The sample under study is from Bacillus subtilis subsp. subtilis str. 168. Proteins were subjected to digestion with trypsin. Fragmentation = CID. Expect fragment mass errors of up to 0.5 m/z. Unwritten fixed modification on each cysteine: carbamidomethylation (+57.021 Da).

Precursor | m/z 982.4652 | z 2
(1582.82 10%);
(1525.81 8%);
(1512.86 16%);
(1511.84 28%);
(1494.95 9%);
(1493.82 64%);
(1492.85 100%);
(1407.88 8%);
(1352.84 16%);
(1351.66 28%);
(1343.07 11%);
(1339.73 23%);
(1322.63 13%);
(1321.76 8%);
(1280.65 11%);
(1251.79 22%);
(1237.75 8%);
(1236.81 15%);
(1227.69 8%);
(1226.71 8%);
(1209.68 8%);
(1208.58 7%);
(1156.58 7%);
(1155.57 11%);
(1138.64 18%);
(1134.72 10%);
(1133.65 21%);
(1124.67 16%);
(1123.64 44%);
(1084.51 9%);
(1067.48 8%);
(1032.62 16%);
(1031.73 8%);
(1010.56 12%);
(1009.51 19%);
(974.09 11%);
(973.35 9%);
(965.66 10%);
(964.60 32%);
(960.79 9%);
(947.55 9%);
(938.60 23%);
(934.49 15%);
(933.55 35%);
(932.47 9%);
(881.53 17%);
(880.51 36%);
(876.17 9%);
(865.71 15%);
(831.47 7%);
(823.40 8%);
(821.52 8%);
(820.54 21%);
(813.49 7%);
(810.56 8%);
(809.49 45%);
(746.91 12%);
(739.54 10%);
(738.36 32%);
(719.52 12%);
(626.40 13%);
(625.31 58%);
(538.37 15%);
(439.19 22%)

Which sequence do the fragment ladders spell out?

Taking the precursor at m/z 982.4652 with its charge of 2+, we get a neutral mass of 1962.916 Da.

y series, C-terminal end first, starting from the mass of water plus a proton (19.018):
y 439.19: +420.17 = an unassigned stretch
y 538.37: +99.18 = V
y 625.31: +86.94 = S
y 738.36: +113.05 = L/I
y 809.49: +71.13 = A
y 880.51: +71.02 = A
y 1009.51: +129.00 = E
y 1123.64: +114.13 = N
y 1236.81: +113.17 = L/I
y 1351.66: +114.85 = D
y 1511.84: +160.18 = C(+57.02)
y 1582.82: +70.98 = A
Mass difference, last y ion to MH+: 381.10 = an unassigned stretch

b-ion ladder, read starting at the N-terminus, from a single proton (1.007):
b 1084.51: +1083.50 = an unassigned stretch
b 1155.57: +71.06 = A
b 1339.73: +184.16 = tentatively A + L/I, or P + S, order unknown
b 1525.81: +186.08 = tentatively W, or A + D, or E + G, or S + V, order unknown
Last b ion to MH+ minus water: 420.10 = an unassigned stretch

From these steps alone: [gap 381.10]ACDLNEAALSV[gap 420.17]. Mass does not tell L from I, so L stands for either.

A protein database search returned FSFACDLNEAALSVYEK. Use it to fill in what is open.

FSF weighs 381.169, for the gap of 381.10.
YEK weighs 420.201, for the gap of 420.17.
Whole peptide: calculated 1962.903 Da, measured 1962.916.

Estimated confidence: 0.90
Matched peaks:
625.31: y5
809.49: y7
1123.64: y10
880.51: y8
738.36: y6
1351.66: y12
1511.84: y13
1339.73: b12
439.19: y3
1009.51: y9
881.53: y8 isotope
1124.67: y10 isotope
1352.84: y12 isotope
1512.86: y13 isotope
1236.81: y11
538.37: y4
865.71: y15++
626.40: y5 isotope
1322.63: b12-NH3
1010.56: y9 isotope
1155.57: b10
1582.82: y14
739.54: y6 isotope
973.35: prec-H2O++
1084.51: b9
823.40: b7-H2O
810.56: y7 isotope
1067.48: b9-NH3
1525.81: b14
1237.75: y11 isotope
1208.58: b11-H2O
813.49: a7
1156.58: b10 isotope